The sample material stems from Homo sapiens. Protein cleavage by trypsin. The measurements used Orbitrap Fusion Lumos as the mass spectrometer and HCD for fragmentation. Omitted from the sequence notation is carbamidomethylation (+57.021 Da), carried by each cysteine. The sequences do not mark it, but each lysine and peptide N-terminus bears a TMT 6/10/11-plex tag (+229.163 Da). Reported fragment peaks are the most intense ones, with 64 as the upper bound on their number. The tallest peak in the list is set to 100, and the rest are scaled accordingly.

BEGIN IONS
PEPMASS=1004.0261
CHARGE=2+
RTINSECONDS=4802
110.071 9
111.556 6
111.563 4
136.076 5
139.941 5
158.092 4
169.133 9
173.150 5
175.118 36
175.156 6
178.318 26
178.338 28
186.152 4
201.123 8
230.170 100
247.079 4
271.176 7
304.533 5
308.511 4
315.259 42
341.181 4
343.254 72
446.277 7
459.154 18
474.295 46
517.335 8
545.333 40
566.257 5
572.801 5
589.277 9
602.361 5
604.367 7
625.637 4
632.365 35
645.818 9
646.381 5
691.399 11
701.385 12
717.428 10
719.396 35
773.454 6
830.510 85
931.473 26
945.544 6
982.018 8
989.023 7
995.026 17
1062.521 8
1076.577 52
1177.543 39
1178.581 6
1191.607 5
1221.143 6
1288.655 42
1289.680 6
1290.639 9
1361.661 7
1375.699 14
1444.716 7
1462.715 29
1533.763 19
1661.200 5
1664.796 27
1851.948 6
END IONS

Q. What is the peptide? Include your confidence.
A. IMASSPDMDLATVSALR
Assignment confidence: 99%

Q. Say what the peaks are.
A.
- 158.092: y1-17
- 175.118: y1
- 201.123: internal TV
- 230.170: intact tag
- 271.176: y2-17
- 315.259: a1
- 343.254: b1
- 446.277: y4
- 459.154: internal PDMD
- 474.295: b2
- 517.335: a3
- 545.333: b3
- 604.367: a4
- 632.365: b4
- 646.381: y6
- 691.399: a5
- 701.385: b5-18
- 717.428: y7
- 719.396: b5
- 830.510: y8
- 931.473: b7
- 945.544: y9
- 995.026: prec-18^2+
- 1062.521: b8
- 1076.577: y10
- 1177.543: b9
- 1191.607: y11
- 1288.655: y12
- 1290.639: b10
- 1361.661: b11
- 1375.699: y13
- 1444.716: b12-18
- 1462.715: b12
- 1533.763: y15
- 1664.796: y16